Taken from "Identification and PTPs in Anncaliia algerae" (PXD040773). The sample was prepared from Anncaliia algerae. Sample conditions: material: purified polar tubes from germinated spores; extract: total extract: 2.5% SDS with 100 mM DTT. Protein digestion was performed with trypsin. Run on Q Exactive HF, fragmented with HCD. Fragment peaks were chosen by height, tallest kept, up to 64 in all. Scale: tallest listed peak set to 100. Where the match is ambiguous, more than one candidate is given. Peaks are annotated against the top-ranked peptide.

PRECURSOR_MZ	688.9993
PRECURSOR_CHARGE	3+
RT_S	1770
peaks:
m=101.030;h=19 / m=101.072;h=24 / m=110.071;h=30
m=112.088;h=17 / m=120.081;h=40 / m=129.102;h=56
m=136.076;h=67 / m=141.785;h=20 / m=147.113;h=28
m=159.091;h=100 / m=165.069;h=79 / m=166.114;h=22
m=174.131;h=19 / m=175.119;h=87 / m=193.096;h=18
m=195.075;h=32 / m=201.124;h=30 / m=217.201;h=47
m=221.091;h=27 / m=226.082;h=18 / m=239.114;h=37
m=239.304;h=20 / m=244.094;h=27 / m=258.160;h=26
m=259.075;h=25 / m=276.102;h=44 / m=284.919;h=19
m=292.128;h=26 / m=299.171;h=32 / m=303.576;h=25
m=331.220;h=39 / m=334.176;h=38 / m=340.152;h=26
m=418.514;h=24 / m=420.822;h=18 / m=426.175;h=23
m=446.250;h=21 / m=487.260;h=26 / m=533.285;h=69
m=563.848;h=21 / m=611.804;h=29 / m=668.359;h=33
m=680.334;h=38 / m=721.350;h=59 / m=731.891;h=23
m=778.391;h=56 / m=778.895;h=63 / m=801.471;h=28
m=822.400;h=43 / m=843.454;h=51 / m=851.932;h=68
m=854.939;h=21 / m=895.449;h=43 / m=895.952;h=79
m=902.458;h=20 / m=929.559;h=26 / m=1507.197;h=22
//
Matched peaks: y1 +R 175.12; y2 +R 331.22; y2^2+ 166.11; y3 +D 446.25; y11^2+ 668.36; y13^2+ +GY 778.39; y14^2+ +F 851.93; y15^2+ +S 895.45; b2 +M[+15.9949]Q 276.10; b2-NH3 259.08; int SFG 292.13; int GYI 334.18; imm Q 101.07; imm R-NH3 112.09; imm F 120.08; imm Y 136.08; y13^2+ isotope 778.90; y15^2+ isotope 895.95
Likeliest peptide: M[+15.9949]QSFGYIGNITYIDDRR
Reliability: 99%
Next best: n/a
Modifications: oxidation on M1
Elemental formula: C90H137N25O29S
Precursor mass error: +1.3 ppm
Bond coverage: 7 of 16
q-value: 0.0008
Residues whose order the peaks leave open: M1-Q2, G5-Y6, I7-D14